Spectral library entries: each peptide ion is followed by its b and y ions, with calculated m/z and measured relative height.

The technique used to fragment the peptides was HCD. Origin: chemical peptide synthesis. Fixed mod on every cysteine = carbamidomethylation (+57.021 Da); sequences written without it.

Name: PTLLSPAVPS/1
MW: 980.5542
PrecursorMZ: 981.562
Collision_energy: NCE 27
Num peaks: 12
199.108 6 b2
203.103 26 y2
302.171 5 y3
312.192 27 b3
425.276 36 b4
470.261 48 y5
512.308 79 b5
557.293 10 y6
609.361 7 b6
680.398 45 b7
779.466 100 b8
876.519 3 b9

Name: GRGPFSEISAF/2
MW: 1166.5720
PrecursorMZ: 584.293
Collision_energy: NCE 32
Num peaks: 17
166.086 76 y1
214.130 3 b2
237.123 26 y2
271.151 1 b3
324.155 5 y3
366.177 6 b7^2
422.719 3 b8^2
466.235 9 b9^2
501.754 2 b10^2
515.273 10 b5
602.305 12 b6
653.314 2 y6
731.347 100 b7
800.383 15 y7
844.431 34 b8
931.463 35 b9
1002.500 24 b10

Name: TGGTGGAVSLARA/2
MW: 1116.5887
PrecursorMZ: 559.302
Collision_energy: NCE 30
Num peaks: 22
159.076 36 b2
216.098 33 b3
246.156 7 y2
317.146 21 b4
317.193 14 y3
374.167 7 b5
430.277 13 y4
431.188 2 b6
451.756 4 y10^2
480.267 3 y11^2
502.226 6 b7
508.778 2 y12^2
514.778 3 b12^2
517.309 83 y5
601.294 5 b8
616.378 62 y6
687.415 27 y7
744.436 52 y8
801.458 100 y9
902.505 19 y10
959.527 24 y11
1016.548 6 y12

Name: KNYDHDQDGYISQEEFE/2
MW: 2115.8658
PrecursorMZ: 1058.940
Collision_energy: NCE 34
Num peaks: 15
148.060 59 y1
243.145 10 b2
295.129 100 y2
406.208 10 b3
508.707 15 b8^2
521.235 25 b4
537.218 46 b9^2
553.214 10 y4
618.749 60 b10^2
658.294 35 b5
675.291 14 b11^2
718.807 6 b12^2
773.321 44 b6
901.380 22 b7
1016.407 27 b8

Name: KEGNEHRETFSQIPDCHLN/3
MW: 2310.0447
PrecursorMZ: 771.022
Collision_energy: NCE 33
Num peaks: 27
133.061 16 y1
246.145 14 y2
258.145 7 b2
378.161 6 y6^2
383.204 25 y3
426.210 2 b7^2
490.731 3 b8^2
541.255 8 b9^2
543.234 26 y4
558.252 5 b5
614.789 13 b10^2
658.305 27 b11^2
695.311 4 b6
722.334 100 b12^2
755.314 64 y6
778.876 74 b13^2
827.403 4 b14^2
851.412 4 b7
868.398 9 y7
877.407 4 y14^2
884.916 26 b15^2
964.931 22 b16^2
1027.461 5 y17^2
1033.461 6 b17^2
1083.489 5 y9
1091.982 5 y18^2
1315.603 5 b11

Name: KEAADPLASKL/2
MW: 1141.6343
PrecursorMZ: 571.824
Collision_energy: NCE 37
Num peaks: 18
132.102 7 y1
258.145 19 b2
260.197 56 y2
306.653 4 b6^2
329.182 11 b3
347.229 41 y3
400.219 11 b4
418.266 30 y4
515.246 78 b5
612.299 15 b6
628.403 100 y6
725.383 41 b7
743.430 11 y7
796.420 48 b8
814.467 7 y8
883.452 37 b9
885.504 41 y9
1014.547 26 y10

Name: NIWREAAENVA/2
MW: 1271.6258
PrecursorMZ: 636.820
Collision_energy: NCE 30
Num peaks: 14
189.123 13 y2
228.134 26 b2
303.166 3 y3
485.741 14 b8^2
542.762 11 b9^2
570.315 5 b4
592.296 25 b10^2
699.357 7 b5
770.394 21 b6
841.432 31 b7
859.427 6 y8
970.474 58 b8
1045.506 17 y9
1084.517 100 b9

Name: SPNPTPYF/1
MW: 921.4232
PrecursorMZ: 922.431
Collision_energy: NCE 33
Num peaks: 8
185.092 24 b2
299.135 22 b3
329.150 18 y2
396.188 12 b4
426.202 100 y3
497.235 40 b5
527.250 11 y4
624.303 22 y5

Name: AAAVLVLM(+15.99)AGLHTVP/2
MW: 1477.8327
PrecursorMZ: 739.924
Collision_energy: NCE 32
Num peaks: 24
116.071 43 y1
143.081 25 b2
214.119 100 b3
215.139 4 y2
313.187 78 b4
426.271 66 b5
453.246 7 y4
525.340 31 b6
582.334 4 b12^2
623.351 2 y6
638.424 8 b7
694.388 4 y7
785.459 6 b8
841.424 8 y8
856.496 7 b9
913.518 3 b10
954.508 12 y9
1026.602 2 b11
1053.576 10 y10
1163.661 3 b12
1166.660 11 y11
1264.708 9 b13
1336.766 2 y13
1363.777 5 b14

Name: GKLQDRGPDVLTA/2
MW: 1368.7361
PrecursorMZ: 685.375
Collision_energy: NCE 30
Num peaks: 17
186.124 21 b2
191.103 40 y2
299.208 8 b3
304.187 6 y3
484.251 47 b9^2
533.786 67 b10^2
542.293 5 b5
590.328 100 b11^2
640.852 47 b12^2
698.394 5 b6
828.457 5 y8
943.484 8 y9
967.496 21 b9
1066.564 25 b10
1071.543 12 y10
1179.648 25 b11
1184.627 18 y11